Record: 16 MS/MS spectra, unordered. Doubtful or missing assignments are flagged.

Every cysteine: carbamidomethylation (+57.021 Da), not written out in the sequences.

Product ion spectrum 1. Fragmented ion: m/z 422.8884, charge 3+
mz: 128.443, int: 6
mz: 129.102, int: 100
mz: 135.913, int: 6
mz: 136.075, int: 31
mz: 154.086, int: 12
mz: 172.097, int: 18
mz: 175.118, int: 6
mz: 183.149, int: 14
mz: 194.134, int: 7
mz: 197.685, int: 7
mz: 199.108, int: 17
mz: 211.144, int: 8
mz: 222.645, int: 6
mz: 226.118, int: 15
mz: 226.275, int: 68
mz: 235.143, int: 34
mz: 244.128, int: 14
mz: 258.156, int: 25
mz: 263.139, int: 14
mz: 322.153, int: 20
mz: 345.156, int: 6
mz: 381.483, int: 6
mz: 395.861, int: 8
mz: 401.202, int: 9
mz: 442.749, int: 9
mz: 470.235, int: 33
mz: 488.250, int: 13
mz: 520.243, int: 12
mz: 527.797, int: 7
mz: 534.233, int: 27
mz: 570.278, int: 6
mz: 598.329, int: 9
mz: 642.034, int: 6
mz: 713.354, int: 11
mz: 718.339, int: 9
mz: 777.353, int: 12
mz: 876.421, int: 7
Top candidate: KVYVDKPDM[Oxidation]R
Probability correct: 99%
Bond coverage: 6 of 9; Source protein: Mg-protoporphyrin IX chelatase (CHLRE_05g242000v5, A8I531)
Labelled peaks: {"imm(Y)": 136.075, "y1": 175.118, "b2-NH3": 211.144, "y2-CH4SO": 258.156, "y2": 322.153, "y4-CH4SO": 470.235, "y8-CH4SO^2+": 488.250, "y8^2+": 520.243, "y4": 534.233, "y5-CH4SO": 598.329, "y6-CH4SO": 713.354, "y6": 777.353, "y7": 876.421}

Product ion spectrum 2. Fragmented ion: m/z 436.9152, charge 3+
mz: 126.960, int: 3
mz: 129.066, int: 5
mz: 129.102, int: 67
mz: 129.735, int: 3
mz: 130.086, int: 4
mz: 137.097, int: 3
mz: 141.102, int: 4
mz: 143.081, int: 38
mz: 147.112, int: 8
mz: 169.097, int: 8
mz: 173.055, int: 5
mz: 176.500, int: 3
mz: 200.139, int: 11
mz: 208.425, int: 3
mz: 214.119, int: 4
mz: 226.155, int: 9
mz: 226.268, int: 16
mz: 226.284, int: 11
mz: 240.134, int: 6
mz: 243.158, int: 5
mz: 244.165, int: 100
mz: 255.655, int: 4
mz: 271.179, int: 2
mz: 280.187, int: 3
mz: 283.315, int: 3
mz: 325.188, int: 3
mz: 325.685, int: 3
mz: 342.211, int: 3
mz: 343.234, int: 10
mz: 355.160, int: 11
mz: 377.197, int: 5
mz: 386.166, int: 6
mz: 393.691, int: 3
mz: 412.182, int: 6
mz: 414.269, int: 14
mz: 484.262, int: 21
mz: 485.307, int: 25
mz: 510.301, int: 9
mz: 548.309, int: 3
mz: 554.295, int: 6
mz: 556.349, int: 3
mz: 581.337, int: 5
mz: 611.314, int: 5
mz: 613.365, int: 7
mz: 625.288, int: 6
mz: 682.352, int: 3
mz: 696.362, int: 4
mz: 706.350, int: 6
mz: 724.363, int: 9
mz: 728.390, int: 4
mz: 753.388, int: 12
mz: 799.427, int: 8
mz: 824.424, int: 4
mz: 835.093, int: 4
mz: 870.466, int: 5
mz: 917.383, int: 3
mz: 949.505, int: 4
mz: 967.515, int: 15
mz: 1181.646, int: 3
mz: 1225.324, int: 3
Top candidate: AAAKPAADGAAAVPK
Probability correct: 99%
Bond coverage: 13 of 14; Source protein: tRNA-binding domain-containing protein (CHLRE_03g145967v5, A0A2K3DVD7)
Labelled peaks: {"GA internal": 129.066, "y1-H2O": 129.102, "y1-NH3": 130.086, "PA-CO internal": 141.102, "b2": 143.081, "y1": 147.112, "PA internal": 169.097, "DG internal": 173.055, "AK internal": 200.139, "b3": 214.119, "y2-H2O": 226.155, "PAA internal": 240.134, "y5^2+": 243.158, "y2": 244.165, "b6^2+": 255.655, "b4-NH3": 325.188, "b4": 342.211, "y3": 343.234, "PAAD internal": 355.160, "b9^2+": 377.197, "PAADG internal": 412.182, "y4": 414.269, "y11^2+": 484.262, "y5": 485.307, "b6": 510.301, "y12^2+": 548.309, "y6": 556.349, "b7": 581.337, "y7": 613.365, "b8": 696.362, "y8": 728.390, "b9": 753.388, "y9": 799.427, "b10": 824.424, "y10": 870.466, "y11-H2O": 949.505, "y11": 967.515}

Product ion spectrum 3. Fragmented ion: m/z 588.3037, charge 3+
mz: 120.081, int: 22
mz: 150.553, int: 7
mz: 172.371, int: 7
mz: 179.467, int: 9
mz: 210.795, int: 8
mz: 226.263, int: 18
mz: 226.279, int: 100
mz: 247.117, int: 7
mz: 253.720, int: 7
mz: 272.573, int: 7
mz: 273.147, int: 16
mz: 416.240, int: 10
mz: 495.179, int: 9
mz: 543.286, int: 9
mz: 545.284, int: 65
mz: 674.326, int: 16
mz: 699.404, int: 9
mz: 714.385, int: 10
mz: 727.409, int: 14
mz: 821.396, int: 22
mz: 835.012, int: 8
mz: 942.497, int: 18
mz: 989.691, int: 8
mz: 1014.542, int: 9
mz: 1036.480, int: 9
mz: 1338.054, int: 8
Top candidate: RKEELASQFEPLCR
Probability correct: 90%
Bond coverage: 5 of 13; Source protein: Histidine kinase/HSP90-like ATPase domain-containing protein (CHLRE_09g386750v5, A8J1U1)
Labelled peaks: {"imm(F)": 120.081, "y4^2+": 273.147, "b4": 543.286, "y4": 545.284, "y5": 674.326, "b6": 727.409, "y6": 821.396, "b8": 942.497, "y8": 1036.480}

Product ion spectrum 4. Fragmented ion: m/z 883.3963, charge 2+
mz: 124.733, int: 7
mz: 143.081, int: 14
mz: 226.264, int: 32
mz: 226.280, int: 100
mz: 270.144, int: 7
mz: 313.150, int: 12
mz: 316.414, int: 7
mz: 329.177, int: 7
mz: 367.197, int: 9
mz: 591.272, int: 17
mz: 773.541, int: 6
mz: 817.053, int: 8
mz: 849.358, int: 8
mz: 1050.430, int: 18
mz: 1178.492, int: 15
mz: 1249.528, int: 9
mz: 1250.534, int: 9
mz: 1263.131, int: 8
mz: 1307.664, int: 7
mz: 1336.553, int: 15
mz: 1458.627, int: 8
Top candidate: AASTVSAGAGGSEEGKDNSA
Probability correct: 90%
Bond coverage: 7 of 19; Source protein: Inner membrane ALBINO3-like protein 2, chloroplastic (ALB3.2, Q8LKI3)
Labelled peaks: {"b2": 143.081, "b4-H2O": 313.150, "y6": 591.272, "y8": 849.358, "y11": 1050.430, "y13": 1178.492, "y14": 1249.528, "y14 isotope": 1250.534, "y15": 1336.553, "b17-NH3": 1458.627}

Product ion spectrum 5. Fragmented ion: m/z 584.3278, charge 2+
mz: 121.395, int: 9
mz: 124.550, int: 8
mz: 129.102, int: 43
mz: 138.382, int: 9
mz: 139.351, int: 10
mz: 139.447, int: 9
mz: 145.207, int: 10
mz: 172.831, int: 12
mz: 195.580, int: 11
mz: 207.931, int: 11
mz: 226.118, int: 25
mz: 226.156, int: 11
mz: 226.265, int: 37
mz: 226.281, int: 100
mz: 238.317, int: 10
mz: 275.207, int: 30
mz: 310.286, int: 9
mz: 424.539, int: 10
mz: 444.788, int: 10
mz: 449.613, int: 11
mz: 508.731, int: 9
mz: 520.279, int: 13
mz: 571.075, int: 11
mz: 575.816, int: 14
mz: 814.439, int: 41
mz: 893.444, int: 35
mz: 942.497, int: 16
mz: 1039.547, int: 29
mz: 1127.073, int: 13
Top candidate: KPGAPAAGGADKK
Probability correct: 90%
Bond coverage: 4 of 12; Source protein: glutamate--tRNA ligase (CHLRE_11g467547v5, A8JF35)
Labelled peaks: {"y1-H2O": 129.102, "PGA internal": 226.118, "b2": 226.156, "y2": 275.207, "y12^2+": 520.279, "precursor-NH3^2+": 575.816, "y9": 814.439, "b11": 893.444, "y11": 942.497, "y12": 1039.547}

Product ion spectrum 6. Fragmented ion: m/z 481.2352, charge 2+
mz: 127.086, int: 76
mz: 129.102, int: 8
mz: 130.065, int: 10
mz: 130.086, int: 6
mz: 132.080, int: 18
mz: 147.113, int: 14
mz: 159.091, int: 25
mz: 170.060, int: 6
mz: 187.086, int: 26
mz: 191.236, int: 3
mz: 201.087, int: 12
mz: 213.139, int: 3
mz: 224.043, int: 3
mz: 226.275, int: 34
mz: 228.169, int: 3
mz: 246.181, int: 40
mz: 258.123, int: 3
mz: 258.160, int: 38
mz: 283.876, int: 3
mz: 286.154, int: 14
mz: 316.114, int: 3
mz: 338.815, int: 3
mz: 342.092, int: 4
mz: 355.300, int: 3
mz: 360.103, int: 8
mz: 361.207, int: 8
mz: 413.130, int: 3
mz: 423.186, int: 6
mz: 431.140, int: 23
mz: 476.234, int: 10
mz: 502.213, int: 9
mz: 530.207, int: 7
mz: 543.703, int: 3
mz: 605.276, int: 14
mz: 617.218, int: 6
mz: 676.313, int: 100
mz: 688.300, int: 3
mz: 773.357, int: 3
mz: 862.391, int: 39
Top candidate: VWAEDDVK
Probability correct: 99%
Bond coverage: 7 of 7; Source protein: 60S ribosomal protein L18a (CHLRE_01g047750v5, A8HN50)
Labelled peaks: {"y1-H2O": 129.102, "y1-NH3": 130.086, "y1": 147.113, "imm(W)": 159.091, "AE internal": 201.087, "y2-H2O": 228.169, "y2": 246.181, "WA internal": 258.123, "a2": 258.160, "b2": 286.154, "AED internal": 316.114, "EDD-H2O internal": 342.092, "EDD internal": 360.103, "y3": 361.207, "y7-NH3^2+": 423.186, "AEDD internal": 431.140, "y4": 476.234, "y5": 605.276, "y6": 676.313, "y7": 862.391}

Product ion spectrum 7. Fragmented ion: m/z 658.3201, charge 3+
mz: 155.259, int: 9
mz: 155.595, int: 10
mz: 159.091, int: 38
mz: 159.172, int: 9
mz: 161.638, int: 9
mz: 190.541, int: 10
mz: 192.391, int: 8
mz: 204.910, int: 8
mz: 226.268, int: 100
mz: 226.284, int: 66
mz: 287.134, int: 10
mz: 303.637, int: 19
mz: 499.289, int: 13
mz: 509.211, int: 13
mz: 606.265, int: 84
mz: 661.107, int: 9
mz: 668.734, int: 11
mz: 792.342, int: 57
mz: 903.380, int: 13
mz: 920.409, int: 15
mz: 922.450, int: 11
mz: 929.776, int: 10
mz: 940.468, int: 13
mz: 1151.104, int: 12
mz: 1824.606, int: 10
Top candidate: ASGALVDSPAAIQWPSSCR
Probability correct: 90%
Bond coverage: 7 of 18; Source protein: Uncharacterized protein (CHLRE_03g165950v5, A8IFD3)
Labelled peaks: {"imm(W)": 159.091, "b4": 287.134, "y5^2+": 303.637, "b6": 499.289, "y4": 509.211, "y5": 606.265, "y6": 792.342, "y7-NH3": 903.380, "y7": 920.409, "b11-H2O": 922.450, "b11": 940.468}

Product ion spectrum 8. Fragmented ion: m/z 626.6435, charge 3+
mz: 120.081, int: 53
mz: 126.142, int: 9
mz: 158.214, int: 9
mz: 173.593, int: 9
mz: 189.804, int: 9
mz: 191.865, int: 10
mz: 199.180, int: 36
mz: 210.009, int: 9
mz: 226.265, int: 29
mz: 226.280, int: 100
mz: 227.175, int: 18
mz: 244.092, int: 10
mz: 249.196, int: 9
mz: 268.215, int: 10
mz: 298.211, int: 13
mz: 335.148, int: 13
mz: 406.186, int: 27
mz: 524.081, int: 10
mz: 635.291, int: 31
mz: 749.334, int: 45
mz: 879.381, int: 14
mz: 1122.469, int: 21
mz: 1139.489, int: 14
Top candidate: ILAVENVGDAFNTQACR
Probability correct: 90%
Bond coverage: 7 of 16; Source protein: Splicing factor 3B subunit 3 (CHLRE_08g372800v5, A0A2K3DHC5)
Labelled peaks: {"imm(F)": 120.081, "a2": 199.180, "b2": 227.175, "EN internal": 244.092, "b3": 298.211, "y2": 335.148, "y3": 406.186, "y5": 635.291, "y6": 749.334, "y7-NH3": 879.381, "y10-NH3": 1122.469, "y10": 1139.489}

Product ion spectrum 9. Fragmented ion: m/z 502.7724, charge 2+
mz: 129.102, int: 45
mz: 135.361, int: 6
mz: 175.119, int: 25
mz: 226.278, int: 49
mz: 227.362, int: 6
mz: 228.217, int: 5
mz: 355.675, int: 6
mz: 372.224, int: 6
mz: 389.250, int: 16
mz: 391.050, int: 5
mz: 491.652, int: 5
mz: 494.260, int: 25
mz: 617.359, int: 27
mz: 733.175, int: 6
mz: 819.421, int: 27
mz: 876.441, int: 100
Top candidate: KGSDIDTIR
Probability correct: 99%
Bond coverage: 5 of 8; Source protein: Pyruvate kinase (CHLRE_12g533550v5, A8IVR6)
Labelled peaks: {"y1": 175.119, "y3-NH3": 372.224, "y3": 389.250, "precursor-NH3^2+": 494.260, "y5": 617.359, "y7": 819.421, "y8": 876.441}

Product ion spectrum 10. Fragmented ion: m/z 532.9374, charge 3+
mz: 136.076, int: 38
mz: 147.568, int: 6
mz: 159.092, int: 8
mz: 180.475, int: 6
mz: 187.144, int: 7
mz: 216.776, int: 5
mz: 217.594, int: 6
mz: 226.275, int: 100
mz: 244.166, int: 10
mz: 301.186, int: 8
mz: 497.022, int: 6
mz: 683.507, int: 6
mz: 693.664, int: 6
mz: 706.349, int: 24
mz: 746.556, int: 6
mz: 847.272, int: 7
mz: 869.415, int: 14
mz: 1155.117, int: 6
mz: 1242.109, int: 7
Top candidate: ASGIQTAVYGNFSGPK
Probability correct: 90%
Bond coverage: 4 of 15; Source protein: Splicing factor 3B subunit 3 (CHLRE_08g372800v5, A0A2K3DHC5)
Labelled peaks: {"imm(Y)": 136.076, "y2": 244.166, "y3": 301.186, "y7": 706.349, "y8": 869.415}

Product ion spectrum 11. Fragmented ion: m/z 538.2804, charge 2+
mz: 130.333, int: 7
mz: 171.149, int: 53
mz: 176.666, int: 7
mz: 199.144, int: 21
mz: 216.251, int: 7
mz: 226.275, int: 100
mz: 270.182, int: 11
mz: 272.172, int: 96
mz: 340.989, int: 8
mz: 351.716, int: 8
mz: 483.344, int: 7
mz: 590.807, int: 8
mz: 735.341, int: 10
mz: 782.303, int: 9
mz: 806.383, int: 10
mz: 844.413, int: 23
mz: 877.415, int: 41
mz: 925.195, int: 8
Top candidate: VVAAYNADPR
Probability correct: 90%
Bond coverage: 4 of 9; Source protein: Uncharacterized protein (CHLRE_03g182450v5, A8JH65)
Labelled peaks: {"a2": 171.149, "b2": 199.144, "b3": 270.182, "y2": 272.172, "y6": 735.341, "y7": 806.383, "y8": 877.415}

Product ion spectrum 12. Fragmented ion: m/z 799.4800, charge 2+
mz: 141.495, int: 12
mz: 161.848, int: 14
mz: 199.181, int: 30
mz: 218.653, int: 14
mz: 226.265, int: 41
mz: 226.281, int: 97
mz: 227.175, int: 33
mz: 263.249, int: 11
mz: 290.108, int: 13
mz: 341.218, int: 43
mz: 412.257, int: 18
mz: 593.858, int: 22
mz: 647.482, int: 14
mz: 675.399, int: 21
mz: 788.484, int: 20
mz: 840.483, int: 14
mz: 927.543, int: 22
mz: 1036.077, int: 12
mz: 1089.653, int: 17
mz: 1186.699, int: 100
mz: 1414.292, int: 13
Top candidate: LLNAPSTLLTNLSLK
Probability correct: 90%
Bond coverage: 6 of 14; Source protein: DNA-directed RNA polymerase subunit (rpoC1, A0A218N8D6)
Labelled peaks: {"a2": 199.181, "b2": 227.175, "b3": 341.218, "b4": 412.257, "y11^2+": 593.858, "y6": 675.399, "y7": 788.484, "y10": 1089.653, "y11": 1186.699}

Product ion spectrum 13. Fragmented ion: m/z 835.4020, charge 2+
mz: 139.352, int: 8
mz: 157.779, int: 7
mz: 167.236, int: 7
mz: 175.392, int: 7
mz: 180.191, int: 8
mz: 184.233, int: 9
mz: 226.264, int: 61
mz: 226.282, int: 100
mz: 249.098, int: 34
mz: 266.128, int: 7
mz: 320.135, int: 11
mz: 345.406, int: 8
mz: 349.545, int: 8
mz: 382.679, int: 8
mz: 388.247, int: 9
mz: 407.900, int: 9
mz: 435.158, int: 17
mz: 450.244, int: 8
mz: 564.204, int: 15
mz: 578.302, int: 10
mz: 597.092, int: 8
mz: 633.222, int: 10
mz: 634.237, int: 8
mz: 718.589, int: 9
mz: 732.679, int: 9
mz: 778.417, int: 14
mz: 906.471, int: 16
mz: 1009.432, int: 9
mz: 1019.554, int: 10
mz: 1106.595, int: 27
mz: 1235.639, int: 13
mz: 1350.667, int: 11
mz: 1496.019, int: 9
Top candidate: [Gln->pyro-Glu]-QHADESLQSLQFGAR
Probability correct: 99%
Bond coverage: 9 of 14; Source protein: Kinesin motor domain-containing protein (CHLRE_13g588600v5, A0A2K3D0X3)
Labelled peaks: {"b2": 249.098, "b3": 320.135, "b4": 435.158, "y4": 450.244, "b5": 564.204, "y5": 578.302, "b6-H2O": 633.222, "y7": 778.417, "y8": 906.471, "y9": 1019.554, "y10": 1106.595, "y11": 1235.639, "y12": 1350.667}

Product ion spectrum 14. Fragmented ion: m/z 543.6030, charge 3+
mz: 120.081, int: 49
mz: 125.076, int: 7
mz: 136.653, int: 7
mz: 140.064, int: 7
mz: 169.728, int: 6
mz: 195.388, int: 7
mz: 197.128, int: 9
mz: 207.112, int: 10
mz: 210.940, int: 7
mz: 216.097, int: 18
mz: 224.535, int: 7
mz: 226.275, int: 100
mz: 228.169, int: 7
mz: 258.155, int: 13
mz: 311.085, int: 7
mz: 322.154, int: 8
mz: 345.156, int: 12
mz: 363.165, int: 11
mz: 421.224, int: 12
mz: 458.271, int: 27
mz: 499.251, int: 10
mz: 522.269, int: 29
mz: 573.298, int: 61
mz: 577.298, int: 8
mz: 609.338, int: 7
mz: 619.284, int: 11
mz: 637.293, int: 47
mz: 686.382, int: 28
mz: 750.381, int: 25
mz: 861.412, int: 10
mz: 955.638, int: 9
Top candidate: FSQLTSSQLDTVM[Oxidation]R
Probability correct: 99%
Bond coverage: 7 of 13
Labelled peaks: {"imm(F)": 120.081, "a2": 207.112, "SQ internal": 216.097, "y2-CH4SO": 258.155, "y2": 322.154, "b3-H2O": 345.156, "b3": 363.165, "y3": 421.224, "y4-CH4SO": 458.271, "y4": 522.269, "y5-CH4SO": 573.298, "b5": 577.298, "y5-H2O": 619.284, "y5": 637.293, "y6-CH4SO": 686.382, "y6": 750.381, "b8-H2O": 861.412}

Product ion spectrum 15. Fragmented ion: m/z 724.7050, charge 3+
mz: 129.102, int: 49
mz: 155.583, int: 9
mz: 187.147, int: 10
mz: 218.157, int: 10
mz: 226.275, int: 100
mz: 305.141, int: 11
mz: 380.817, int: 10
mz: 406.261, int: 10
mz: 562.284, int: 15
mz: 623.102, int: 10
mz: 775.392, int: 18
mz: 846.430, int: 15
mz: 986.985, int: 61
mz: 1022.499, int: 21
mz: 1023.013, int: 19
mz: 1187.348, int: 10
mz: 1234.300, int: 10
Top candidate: KAPSSRPGAGASTSAAAAAGPSSSK
Probability correct: 60%
Labelled peaks: {"y1-H2O": 129.102, "y6": 562.284, "y9": 775.392, "y10": 846.430, "y23^2+": 986.985, "y24^2+": 1022.499}

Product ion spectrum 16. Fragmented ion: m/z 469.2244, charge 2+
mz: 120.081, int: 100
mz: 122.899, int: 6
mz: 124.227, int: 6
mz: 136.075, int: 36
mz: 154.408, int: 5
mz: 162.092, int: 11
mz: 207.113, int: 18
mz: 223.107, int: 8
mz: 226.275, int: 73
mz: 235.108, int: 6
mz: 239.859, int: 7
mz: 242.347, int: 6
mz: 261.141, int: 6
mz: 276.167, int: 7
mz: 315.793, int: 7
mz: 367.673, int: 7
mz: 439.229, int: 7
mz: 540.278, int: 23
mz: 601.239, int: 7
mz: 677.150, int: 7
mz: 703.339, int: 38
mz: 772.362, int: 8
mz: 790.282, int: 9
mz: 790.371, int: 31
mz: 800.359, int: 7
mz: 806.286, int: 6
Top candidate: FSYTYTR
Probability correct: 99%
Bond coverage: 5 of 6
Labelled peaks: {"imm(F)": 120.081, "imm(Y)": 136.075, "a2": 207.113, "b2": 235.108, "y2": 276.167, "y3": 439.229, "y4": 540.278, "y5": 703.339, "y6-H2O": 772.362, "y6": 790.371}

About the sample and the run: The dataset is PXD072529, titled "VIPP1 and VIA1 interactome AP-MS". The study's record names Synechocystis sp. PCC 6803 and Chlamydomonas reinhardtii. The study identifies interaction partners of the chloroplast protein VIA1 and the thylakoid remodelling factor VIPP1, using FLAG and anti-VIPP1 co-immunoprecipitation with mass spectrometry in Chlamydomonas reinhardtii under standard and high light, in wild type and via1 backgrounds, with bead-only or untagged controls. A FLAG IP of a tagged VIA1 ortholog in Synechocystis sp. PCC 6803 tests conservation. Digitonin lysis, anti-VIPP1 (Protein A Dynabeads) or anti-FLAG M2 immunoprecipitation, SDS-PAGE, in-gel reduction, alkylation and trypsin digestion; nano-LC C18 with Orbitrap Exploris 480 FAIMS DDA or Orbitrap Astral DIA. The sample: extract: co-immunoprecipitation eluate, in-gel trypsin digest. Digestion enzyme: trypsin. The peptide ions were fragmented by HCD.